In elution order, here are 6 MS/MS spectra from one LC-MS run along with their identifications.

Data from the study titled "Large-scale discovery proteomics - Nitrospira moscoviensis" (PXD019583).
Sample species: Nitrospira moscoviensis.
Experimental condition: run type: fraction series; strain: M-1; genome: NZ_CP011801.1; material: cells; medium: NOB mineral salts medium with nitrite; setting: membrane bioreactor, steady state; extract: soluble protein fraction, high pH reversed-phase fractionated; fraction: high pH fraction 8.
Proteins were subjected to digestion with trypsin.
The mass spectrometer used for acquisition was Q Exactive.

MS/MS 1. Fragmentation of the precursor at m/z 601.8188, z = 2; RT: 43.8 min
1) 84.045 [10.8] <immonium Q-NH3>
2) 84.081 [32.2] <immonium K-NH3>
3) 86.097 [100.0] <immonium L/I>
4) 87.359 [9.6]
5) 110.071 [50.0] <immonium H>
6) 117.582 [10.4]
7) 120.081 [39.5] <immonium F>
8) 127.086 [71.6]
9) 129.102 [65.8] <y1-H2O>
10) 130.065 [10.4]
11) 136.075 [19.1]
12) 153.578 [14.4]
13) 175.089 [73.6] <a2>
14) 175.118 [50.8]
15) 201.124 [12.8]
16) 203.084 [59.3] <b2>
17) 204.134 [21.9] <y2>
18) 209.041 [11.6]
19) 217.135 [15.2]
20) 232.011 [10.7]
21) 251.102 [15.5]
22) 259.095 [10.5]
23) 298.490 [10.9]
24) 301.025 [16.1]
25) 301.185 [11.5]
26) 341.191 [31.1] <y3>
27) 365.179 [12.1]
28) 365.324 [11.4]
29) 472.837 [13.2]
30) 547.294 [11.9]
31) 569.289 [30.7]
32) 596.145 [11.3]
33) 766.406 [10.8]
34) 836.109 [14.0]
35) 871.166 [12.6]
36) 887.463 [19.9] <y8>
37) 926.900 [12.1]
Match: AMLGTFLQHGK
P(correct): 0.90
Modifications: none
Share of listed intensity explained: 53%
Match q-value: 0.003
Species: Nitrospira moscoviensis
Neutral mass: 1201.623 Da
Stretches of unproven order: A1-M2, G4-Q8, G10-K11

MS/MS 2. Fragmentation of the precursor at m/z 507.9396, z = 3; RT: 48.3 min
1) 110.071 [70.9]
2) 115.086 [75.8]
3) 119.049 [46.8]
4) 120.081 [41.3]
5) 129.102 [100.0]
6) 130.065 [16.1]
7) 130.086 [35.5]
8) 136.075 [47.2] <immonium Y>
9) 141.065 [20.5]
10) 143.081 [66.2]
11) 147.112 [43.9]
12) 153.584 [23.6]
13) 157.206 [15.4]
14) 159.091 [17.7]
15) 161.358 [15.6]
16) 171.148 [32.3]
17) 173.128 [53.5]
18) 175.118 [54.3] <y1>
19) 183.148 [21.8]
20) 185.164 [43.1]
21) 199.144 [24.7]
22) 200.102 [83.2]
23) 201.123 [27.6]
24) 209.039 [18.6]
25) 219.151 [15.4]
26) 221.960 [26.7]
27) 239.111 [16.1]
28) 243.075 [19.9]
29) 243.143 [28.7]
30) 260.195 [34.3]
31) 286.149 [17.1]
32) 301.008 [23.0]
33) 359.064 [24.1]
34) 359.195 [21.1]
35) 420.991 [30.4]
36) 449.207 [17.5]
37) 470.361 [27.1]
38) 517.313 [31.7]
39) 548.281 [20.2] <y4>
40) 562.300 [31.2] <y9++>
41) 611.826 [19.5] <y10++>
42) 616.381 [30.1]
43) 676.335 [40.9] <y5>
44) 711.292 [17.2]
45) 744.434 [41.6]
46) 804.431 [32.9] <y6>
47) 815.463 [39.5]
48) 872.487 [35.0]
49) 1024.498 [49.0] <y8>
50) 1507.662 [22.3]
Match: ADIVVGYKQEMIR
P(correct): 0.90
Modifications: none
Share of listed intensity explained: 17%
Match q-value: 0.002
Species: Nitrospira moscoviensis
Neutral mass: 1520.797 Da
Stretches of unproven order: A1-I3, G6-Y7, E10-I12

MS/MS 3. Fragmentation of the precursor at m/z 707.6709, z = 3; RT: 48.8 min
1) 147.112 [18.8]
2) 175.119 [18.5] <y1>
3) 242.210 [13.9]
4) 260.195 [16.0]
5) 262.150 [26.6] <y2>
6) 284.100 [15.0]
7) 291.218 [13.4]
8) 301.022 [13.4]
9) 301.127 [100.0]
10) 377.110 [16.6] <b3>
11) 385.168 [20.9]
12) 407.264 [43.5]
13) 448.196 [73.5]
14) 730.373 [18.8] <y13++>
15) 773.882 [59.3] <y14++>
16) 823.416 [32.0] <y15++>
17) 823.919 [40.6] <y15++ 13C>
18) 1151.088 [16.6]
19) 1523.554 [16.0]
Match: SEC(cam)VVSVTGQVMARPEESR
P(correct): 0.90
Modifications: carbamidomethylation on C3
Share of listed intensity explained: 37%
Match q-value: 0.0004
Species: Nitrospira moscoviensis
Neutral mass: 2119.991 Da
Stretches of unproven order: S1-C3, V7-E17

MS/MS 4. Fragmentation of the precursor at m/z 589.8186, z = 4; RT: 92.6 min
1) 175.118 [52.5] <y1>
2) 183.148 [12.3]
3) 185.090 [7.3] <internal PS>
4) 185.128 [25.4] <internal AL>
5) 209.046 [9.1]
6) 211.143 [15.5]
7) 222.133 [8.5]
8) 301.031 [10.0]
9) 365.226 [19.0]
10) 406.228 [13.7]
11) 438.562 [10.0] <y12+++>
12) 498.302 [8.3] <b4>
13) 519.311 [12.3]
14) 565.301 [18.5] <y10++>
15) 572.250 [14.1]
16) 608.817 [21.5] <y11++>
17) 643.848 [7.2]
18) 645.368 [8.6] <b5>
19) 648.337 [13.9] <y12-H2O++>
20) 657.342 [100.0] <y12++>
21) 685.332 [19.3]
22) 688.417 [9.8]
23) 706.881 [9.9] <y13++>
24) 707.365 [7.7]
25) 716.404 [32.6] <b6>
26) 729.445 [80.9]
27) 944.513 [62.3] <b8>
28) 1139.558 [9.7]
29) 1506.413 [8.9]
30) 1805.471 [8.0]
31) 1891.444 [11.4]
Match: DRLIFALDVPSAAEADRLLDR
P(correct): 0.90
Modifications: none
Share of listed intensity explained: 57%
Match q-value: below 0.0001
Species: Nitrospira moscoviensis
Neutral mass: 2355.245 Da
Stretches of unproven order: D1-I4, L7-D8, A12-D20

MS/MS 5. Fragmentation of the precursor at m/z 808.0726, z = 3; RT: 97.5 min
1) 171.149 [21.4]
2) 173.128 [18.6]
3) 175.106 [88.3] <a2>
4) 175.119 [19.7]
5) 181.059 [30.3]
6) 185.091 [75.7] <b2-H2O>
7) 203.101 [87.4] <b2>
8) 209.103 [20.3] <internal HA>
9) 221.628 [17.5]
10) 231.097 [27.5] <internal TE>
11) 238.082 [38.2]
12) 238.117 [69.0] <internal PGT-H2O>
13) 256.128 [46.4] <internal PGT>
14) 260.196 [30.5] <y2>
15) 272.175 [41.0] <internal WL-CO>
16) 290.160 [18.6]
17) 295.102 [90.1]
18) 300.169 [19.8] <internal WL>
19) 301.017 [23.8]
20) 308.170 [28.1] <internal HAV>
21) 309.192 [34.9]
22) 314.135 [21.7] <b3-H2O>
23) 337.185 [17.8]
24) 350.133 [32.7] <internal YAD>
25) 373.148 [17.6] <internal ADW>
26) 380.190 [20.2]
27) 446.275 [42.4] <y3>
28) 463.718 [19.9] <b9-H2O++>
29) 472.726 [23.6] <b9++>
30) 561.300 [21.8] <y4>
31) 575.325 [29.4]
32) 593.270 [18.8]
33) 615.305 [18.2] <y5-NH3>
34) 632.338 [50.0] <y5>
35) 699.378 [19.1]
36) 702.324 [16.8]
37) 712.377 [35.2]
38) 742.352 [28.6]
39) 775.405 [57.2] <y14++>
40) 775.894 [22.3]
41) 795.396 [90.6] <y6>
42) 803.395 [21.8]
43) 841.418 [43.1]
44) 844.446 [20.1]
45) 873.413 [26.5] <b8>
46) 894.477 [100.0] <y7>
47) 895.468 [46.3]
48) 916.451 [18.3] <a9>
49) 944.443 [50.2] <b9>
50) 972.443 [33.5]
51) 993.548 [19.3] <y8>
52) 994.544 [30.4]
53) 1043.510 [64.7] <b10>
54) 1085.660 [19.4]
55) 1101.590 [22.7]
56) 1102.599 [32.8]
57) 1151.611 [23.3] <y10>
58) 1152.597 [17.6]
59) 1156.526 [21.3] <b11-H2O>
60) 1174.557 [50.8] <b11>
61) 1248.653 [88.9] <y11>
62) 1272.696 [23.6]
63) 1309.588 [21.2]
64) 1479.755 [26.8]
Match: TTEGSFIHAVMPGTVVYADWLK
P(correct): 0.99
Modifications: none
Share of listed intensity explained: 61%
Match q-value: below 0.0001
Species: Nitrospira moscoviensis
Neutral mass: 2421.196 Da
Stretches of unproven order: E3-H8, G13-T14, L21-K22

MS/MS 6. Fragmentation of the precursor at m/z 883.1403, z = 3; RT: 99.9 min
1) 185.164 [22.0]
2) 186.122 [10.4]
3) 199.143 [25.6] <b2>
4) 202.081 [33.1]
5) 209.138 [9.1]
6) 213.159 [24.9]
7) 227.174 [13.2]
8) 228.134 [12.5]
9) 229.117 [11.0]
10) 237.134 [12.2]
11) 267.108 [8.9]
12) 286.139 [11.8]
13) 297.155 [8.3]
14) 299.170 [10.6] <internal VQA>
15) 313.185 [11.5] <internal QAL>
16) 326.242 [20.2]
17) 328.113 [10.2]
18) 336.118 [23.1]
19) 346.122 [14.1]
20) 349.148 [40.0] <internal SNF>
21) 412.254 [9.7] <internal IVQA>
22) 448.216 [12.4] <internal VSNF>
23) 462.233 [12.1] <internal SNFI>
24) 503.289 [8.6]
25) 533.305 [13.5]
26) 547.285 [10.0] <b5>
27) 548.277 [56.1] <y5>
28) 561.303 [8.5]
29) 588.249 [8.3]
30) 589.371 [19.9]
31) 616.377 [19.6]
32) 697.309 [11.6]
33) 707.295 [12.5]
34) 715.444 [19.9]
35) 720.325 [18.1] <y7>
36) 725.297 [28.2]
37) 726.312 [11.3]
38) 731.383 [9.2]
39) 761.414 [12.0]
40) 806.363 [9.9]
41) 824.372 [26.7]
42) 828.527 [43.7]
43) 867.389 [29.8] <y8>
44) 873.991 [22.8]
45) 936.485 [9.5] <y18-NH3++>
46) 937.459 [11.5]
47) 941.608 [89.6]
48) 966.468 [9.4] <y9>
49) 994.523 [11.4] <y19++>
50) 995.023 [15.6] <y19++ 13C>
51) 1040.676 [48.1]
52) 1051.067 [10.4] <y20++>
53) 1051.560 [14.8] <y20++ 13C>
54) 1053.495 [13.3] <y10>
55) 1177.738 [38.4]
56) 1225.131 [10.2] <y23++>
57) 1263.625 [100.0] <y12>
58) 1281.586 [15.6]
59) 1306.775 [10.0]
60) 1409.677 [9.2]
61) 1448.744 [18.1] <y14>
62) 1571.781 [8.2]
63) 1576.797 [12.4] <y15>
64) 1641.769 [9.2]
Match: VVSNFIVQALQGKPLSVFGDGSQTR
P(correct): 0.90
Modifications: none
Share of listed intensity explained: 37%
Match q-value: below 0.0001
Species: Nitrospira moscoviensis
Neutral mass: 2646.399 Da
Stretches of unproven order: S3-F5, V7-L10, G12-K13, P14-L15, G19-D20, G21-R25
Probable co-eluting peptide: VAYGDIVEGVTMKEEFDEVTGLSR (3+), giving y7 761.414, y11 1281.586, y12 1409.677, y14 1641.769